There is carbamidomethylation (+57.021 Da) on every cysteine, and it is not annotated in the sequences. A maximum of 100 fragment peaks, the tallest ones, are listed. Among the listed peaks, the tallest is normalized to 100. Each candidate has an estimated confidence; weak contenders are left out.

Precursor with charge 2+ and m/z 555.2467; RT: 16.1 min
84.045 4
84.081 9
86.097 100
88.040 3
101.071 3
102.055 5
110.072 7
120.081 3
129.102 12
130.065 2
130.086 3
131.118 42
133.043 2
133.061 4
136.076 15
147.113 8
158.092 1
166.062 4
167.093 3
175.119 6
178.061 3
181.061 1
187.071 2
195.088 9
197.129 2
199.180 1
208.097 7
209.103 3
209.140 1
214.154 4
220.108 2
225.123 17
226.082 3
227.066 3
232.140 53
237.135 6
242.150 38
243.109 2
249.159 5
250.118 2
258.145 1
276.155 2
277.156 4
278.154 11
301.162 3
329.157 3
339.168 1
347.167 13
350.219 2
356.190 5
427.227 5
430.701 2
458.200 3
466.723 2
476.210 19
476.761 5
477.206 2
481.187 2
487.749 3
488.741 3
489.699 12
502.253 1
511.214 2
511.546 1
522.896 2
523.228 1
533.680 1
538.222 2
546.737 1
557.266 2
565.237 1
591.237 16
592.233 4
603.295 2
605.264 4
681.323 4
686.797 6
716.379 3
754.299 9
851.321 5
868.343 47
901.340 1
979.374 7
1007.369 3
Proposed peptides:
  LQNYDEN[+0.9840]GR (confident, 99%)
Molecular formula: C45H68N14O19
Precursor mass error: +0.3 ppm
Taxon: Homo sapiens
Measured neutral mass: 1108.479 Da
Fragment annotation: 175.12 [y1 +R], 232.14 [y2 +G], 347.17 [y3 +N[+0.9840]], 476.21 [y4 +E], 591.24 [y5 +D], 754.30 [y6 +Y], 868.34 [y7 +N], 242.15 [b2 +LQ], 356.19 [b3 +N], 158.09 [y1-NH3], 329.16 [y3-H2O], 458.20 [y4-H2O], 851.32 [y7-NH3], 979.37 [y8-NH3], 489.70 [y8-H2O^2], 225.12 [b2-NH3], 339.17 [b3-NH3], 214.15 [a2], 546.74 [precursor-NH3^2], 243.11 [internal QN], 84.05 [immonium E-H2O], 86.10 [immonium L/I], 88.04 [immonium D], 101.07 [immonium Q], 102.06 [immonium E], 136.08 [immonium Y]

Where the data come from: Sampled organism(s): Homo sapiens. The sample: material: peripheral blood mononuclear cell nuclear extract; treatment: none (nuclear proteome); extract: nuclear extract, FASP digest; method: label-free, SAX fractionation; fraction: SAX pH 6. Peptides were generated by digestion with trypsin. The method of fragmentation was HCD.